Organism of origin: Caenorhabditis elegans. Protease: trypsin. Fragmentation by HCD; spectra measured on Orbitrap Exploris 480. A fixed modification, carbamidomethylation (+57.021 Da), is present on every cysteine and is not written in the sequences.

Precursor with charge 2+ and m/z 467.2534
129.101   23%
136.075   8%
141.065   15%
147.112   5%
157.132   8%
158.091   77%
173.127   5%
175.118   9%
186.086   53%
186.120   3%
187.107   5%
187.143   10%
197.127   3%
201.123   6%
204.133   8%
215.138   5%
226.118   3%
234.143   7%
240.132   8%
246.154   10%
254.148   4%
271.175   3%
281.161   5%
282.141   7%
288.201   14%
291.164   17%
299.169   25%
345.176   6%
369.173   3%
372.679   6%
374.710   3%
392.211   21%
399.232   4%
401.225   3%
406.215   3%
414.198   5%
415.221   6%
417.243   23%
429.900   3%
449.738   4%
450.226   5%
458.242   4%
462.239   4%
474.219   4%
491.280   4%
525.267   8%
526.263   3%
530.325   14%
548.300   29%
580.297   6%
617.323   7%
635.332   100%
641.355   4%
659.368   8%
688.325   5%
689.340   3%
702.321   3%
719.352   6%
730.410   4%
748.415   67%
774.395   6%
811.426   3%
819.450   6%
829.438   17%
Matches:
* NALSGVTSGK	0.99
Monoisotopic mass: 932.4927 Da | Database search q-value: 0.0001 | Source protein: Ribonuclease T2 protein rnst-2 (rnst-2, O61887) | Organism: Caenorhabditis elegans | Measured neutral mass: 932.492 Da | Stretches of unproven order: none
Annotation: 129.101 -> y1-H2O | 147.112 -> y1 | 158.091 -> a2 | 173.127 -> internal LS-CO | 186.086 -> b2 | 186.120 -> y2-H2O | 187.107 -> y2-NH3 | 201.123 -> internal LS | 204.133 -> y2 | 271.175 -> a3 | 281.161 -> b3-H2O | 282.141 -> b3-NH3 | 291.164 -> y3 | 299.169 -> b3 | 345.176 -> internal SGVT | 369.173 -> b4-NH3 | 374.710 -> y8 2+ | 392.211 -> y4 | 401.225 -> y9-H2O 2+ | 458.242 -> precursor-H2O 2+ | 491.280 -> y5 | 525.267 -> b6-NH3 | 548.300 -> y6 | 617.323 -> y7-H2O | 635.332 -> y7 | 730.410 -> y8-H2O | 748.415 -> y8 | 819.450 -> y9